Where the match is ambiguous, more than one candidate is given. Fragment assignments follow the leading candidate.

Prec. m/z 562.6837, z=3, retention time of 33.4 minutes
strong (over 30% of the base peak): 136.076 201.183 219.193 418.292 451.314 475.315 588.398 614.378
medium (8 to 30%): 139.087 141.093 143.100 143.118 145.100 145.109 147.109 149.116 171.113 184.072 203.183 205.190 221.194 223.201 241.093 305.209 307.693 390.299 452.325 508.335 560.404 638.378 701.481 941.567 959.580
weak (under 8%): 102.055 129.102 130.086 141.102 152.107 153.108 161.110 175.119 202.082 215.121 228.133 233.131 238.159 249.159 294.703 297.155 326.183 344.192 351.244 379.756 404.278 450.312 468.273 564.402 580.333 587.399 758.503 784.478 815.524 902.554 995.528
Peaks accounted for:
  136.076 imm(Y)
  143.118 internal GI-CO
  171.113 internal GI
  184.072 internal GGS-H2O
  202.082 internal GGS
  228.133 internal IGG
  305.209 cleaved tag
  307.693 y2²⁺
  390.299 a1
  418.292 b1
  451.314 y1
  475.315 b2
  560.404 a3
  588.398 b3
  614.378 y2
  701.481 b4
  758.503 b5
  784.478 y4
  815.524 b6
  902.554 b7
  941.567 b8-H2O
  959.580 b8
Peptide candidates:
1. (itraq8)-IGIIGGSGLYK(itraq8) (0.99)
Modifications: an iTRAQ 8-plex tag on the N-terminus and an iTRAQ 8-plex tag on K11
Molecular formula: C64[13C]14H132N18[15N]2O20
Intensity explained: 60%
Cleavages seen: 10 of 10
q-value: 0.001
From protein: S-methyl-5'-thioadenosine phosphorylase (mtnP, B0JTP3)
Protein's organism: Microcystis aeruginosa
Observed mass: 1685.029 Da
Residues the ladder does not order: none

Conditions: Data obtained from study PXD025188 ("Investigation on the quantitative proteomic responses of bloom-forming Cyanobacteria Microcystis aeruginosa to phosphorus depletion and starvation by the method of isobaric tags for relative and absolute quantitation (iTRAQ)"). Species of origin: Microcystis aeruginosa. The protease used was trypsin. Fragment spectra were generated by HCD and measured on Q Exactive HF.